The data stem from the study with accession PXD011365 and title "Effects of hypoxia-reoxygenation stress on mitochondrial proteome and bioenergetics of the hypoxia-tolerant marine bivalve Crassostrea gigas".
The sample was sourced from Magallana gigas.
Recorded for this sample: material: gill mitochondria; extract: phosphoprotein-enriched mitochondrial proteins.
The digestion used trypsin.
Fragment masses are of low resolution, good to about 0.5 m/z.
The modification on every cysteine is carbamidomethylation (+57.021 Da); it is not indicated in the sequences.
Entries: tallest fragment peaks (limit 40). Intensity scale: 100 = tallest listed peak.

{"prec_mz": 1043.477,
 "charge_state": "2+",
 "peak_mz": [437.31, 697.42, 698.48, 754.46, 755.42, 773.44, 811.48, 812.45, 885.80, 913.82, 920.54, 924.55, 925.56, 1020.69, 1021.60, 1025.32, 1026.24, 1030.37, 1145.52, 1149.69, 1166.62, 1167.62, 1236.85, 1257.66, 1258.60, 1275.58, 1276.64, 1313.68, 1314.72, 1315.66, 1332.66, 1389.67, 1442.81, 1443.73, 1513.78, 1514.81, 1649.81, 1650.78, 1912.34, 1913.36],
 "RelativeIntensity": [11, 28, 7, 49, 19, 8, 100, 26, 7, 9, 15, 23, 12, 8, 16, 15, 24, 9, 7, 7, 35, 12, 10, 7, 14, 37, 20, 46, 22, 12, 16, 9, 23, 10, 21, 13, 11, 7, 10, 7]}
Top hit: GEEQEAEFQNLGGPYYVR
Conf.: 0.99
Other possibilities: none
Mods: none
Chemical formula: C92H132N24O32
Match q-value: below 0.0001
Protein: Protein SPEC3 (CGI_10012791, K1PXD1)
Organism: Magallana gigas
Neutral mass: 2084.939 Da
Residues whose order the peaks leave open: G1-E3, Q4-E5, Q9-N10, P14-Y15, Y16-R18
Annotated peaks: 437.31 is y3, 697.42 is y5, 698.48 is y5 isotope, 754.46 is y6, 773.44 is b7, 811.48 is y7, 812.45 is y7 isotope, 885.80 is y15 2+, 920.54 is b8, 924.55 is y8, 925.56 is y8 isotope, 1021.60 is y9-NH3, 1145.52 is b10-NH3, 1149.69 is y10-NH3, 1166.62 is y10, 1167.62 is y10 isotope, 1257.66 is b11-H2O, 1258.60 is b11-NH3, 1275.58 is b11, 1276.64 is b11 isotope, 1313.68 is y11, 1314.72 is y11 isotope, 1332.66 is b12, 1389.67 is b13, 1442.81 is y12, 1443.73 is y12 isotope, 1513.78 is y13, 1514.81 is y13 isotope, 1649.81 is b15, 1650.78 is b15 isotope